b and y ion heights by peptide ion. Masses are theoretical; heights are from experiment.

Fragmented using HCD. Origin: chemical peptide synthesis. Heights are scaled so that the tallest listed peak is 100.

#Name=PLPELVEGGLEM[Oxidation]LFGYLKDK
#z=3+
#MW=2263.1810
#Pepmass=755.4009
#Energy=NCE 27
Product m/z,norm. int.,annotation
147.113,2,y1
211.144,37,b2
262.140,2,y2
390.235,4,y3
435.740,1,y7^2
437.239,2,b4
503.319,4,y4
550.324,2,b5
565.799,2,y9^2
630.321,2,y10^2
649.392,2,b6
666.382,2,y5
715.373,2,y12^2
723.404,14,y6
743.884,5,y13^2
778.435,1,b7
808.405,10,y14^2
857.940,12,y15^2
870.472,9,y7
914.482,14,y16^2
979.003,5,y17^2
983.556,5,y8
1027.529,100,y18^2
1084.071,2,y19^2
1130.591,1,y9
1259.634,2,y10
1486.761,2,y13
$$$$

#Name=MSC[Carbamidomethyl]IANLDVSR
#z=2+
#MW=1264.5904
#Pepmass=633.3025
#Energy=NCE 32
Product m/z,norm. int.,annotation
175.119,8,y1
219.080,7,b2
262.151,6,y2
361.219,15,y3
379.110,17,b3
476.246,17,y4
492.194,2,b4
524.266,3,y9^2
589.330,14,y5
703.373,33,y6
774.410,100,y7
887.495,37,y8
1047.525,18,y9
1134.557,13,y10
$$$$

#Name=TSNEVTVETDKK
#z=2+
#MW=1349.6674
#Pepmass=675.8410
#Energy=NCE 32
Product m/z,norm. int.,annotation
147.113,7,y1
189.087,15,b2
275.208,27,y2
303.130,9,b3
390.235,7,y3
432.173,33,b4
460.258,1,y8^2
491.282,16,y4
524.780,2,y9^2
531.241,7,b5
581.801,17,y10^2
620.325,23,y5
625.317,10,y11^2
632.289,3,b6
719.393,25,y6
731.357,2,b7
820.441,100,y7
919.509,52,y8
1048.552,20,y9
1162.595,19,y10
1249.627,2,y11
$$$$

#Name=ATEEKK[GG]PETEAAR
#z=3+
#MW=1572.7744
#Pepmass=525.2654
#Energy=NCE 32
Product m/z,norm. int.,annotation
173.092,27,b2
246.156,7,y2
317.193,12,y3
387.193,22,y7^2
446.236,17,y4
508.262,12,y8^2
547.283,29,y5
572.309,22,y9^2
636.831,35,y10^2
701.352,54,y11^2
751.876,20,y12^2
773.379,100,y7
1015.517,15,y8
$$$$

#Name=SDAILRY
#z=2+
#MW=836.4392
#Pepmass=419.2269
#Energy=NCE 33
Product m/z,norm. int.,annotation
182.081,4,y1
203.066,63,b2
274.103,25,b3
282.679,1,y4^2
338.182,13,y2
387.187,1,b4
451.266,85,y3
564.350,56,y4
635.388,100,y5
656.373,2,b6
750.414,19,y6
$$$$

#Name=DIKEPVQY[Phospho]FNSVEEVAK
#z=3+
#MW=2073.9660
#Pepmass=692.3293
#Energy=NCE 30
Product m/z,norm. int.,annotation
147.113,34,y1
218.150,39,y2
486.256,27,b4
527.236,50,b8^2
575.304,56,y5
674.372,48,y6
682.377,48,b6
761.404,93,y7
810.436,35,b7
875.447,100,y8
923.935,27,y15^2
1022.515,39,y9
1053.465,30,b8
1265.545,28,y10
$$$$